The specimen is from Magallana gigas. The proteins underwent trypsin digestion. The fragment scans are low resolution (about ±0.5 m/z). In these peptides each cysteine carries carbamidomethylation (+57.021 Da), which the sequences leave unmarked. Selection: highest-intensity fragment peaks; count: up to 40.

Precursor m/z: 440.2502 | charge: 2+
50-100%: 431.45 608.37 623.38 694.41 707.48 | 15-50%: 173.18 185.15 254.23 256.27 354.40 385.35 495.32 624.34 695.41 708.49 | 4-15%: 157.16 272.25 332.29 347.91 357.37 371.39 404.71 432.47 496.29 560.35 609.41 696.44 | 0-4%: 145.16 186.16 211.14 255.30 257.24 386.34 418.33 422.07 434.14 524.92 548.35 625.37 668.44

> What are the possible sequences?
* ATVLYNAK (high)

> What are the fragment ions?
145.16 = a2; 173.18 = b2; 254.23 = b3-H2O; 272.25 = b3; 332.29 = y3; 354.40 = y6++; 357.37 = a4; 385.35 = b4; 386.34 = b4 iso1; 404.71 = y7++; 431.45 = parent-H2O++; 495.32 = y4; 496.29 = y4 iso1; 548.35 = b5; 608.37 = y5; 609.41 = y5 iso1; 707.48 = y6; 708.49 = y6 iso1

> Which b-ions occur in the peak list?
b2, b3, b4 and b5.

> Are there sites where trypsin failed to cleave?
The peptide contains none.

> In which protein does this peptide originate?
Cytochrome b-c1 complex subunit 7 (A0A8W8MRJ6), residues 68 to 75; number of other genes with the same peptide: 3.

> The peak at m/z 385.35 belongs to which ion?
The m/z 385.35 peak is b4, meaning the first 4 residues (ATVL), charge 1+.